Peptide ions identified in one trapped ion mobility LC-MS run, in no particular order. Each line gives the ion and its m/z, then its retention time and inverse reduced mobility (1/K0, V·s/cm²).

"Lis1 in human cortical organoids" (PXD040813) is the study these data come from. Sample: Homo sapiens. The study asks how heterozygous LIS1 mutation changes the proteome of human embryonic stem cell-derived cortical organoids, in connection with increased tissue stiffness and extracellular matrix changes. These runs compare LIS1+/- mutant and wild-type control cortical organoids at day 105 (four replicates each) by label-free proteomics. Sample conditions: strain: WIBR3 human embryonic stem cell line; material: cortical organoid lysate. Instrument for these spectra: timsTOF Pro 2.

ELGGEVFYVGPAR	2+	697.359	53.4	0.934
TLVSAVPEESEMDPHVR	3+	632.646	44.9	0.862
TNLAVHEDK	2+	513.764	6.4	0.834
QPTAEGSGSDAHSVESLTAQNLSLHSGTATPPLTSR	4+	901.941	50.8	1.034
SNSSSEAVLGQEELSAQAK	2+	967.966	37.7	1.083
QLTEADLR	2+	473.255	21.1	0.793
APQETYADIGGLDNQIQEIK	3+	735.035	59.7	0.952
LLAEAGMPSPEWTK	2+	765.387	54.2	0.989
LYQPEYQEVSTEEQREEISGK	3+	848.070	40.2	0.943
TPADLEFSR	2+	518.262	31.1	0.832
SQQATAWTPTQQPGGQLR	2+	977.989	37.3	1.087
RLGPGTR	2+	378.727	3.6	0.712
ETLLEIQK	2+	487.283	35.5	0.803
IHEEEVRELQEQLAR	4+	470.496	44.4	0.746
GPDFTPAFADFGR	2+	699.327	62.4	0.932